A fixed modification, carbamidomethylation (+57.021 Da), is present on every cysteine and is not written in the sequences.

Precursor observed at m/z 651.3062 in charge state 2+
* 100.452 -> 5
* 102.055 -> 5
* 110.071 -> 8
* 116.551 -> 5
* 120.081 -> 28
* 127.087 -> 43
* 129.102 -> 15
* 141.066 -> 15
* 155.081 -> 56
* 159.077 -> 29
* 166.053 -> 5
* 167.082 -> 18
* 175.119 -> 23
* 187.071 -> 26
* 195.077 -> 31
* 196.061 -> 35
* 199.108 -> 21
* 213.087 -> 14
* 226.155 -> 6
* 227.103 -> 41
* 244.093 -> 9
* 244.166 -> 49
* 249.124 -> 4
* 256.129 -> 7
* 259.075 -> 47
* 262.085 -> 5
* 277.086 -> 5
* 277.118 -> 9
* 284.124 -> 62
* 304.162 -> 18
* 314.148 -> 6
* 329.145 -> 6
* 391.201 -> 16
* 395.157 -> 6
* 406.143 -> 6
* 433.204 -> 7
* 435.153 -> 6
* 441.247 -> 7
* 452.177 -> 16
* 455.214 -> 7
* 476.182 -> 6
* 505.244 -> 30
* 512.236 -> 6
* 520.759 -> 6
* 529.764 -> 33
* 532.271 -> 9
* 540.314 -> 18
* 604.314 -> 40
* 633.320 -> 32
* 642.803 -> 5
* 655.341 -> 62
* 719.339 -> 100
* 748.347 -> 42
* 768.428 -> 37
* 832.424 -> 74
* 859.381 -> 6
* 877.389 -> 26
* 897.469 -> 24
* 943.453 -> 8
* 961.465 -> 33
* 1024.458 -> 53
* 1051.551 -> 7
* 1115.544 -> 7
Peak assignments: y2 at 244.166, y3 at 391.201, y4 at 505.244, y5 at 604.314, y6 at 719.339, y7 at 832.424, y8 at 961.465, y9(2+) at 529.764, y10 at 1115.544, b2 at 187.071, b3 at 244.093, y1-18 at 129.102, y2-18 at 226.155, y4-64 at 441.247, y5-64 at 540.314, y6-64 at 655.341, y7-64 at 768.428, y8-64 at 897.469, y8-18 at 943.453, y9-18(2+) at 520.759, b5-18 at 452.177, a2 at 159.077, internal EGP at 284.124, internal DVN at 329.145, internal PELD at 455.214, internal DVNM[Oxidation] at 476.182, imm E at 102.055
Top hit: GEGPELDVNM[Oxidation]PK
Match confidence: almost certain, 99%
Next best: none found
Modified residues: oxidation on M10
Elemental formula: C54H88N14O21S
Theoretical neutral mass: 1300.5969 Da
Intensity explained: 52%
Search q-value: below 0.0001
Protein match: AHNAK nucleoprotein (Ahnak, E9Q616)
Order not shown by the fragments: G1-E2, P11-K12

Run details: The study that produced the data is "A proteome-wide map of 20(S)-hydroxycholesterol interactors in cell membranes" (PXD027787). The biological material was derived from Mus musculus. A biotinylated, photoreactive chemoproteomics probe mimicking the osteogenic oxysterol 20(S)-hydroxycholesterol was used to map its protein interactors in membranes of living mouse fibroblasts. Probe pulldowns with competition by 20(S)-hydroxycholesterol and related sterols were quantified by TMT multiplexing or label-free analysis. The digest was prepared with trypsin. The data were collected using HCD fragmentation.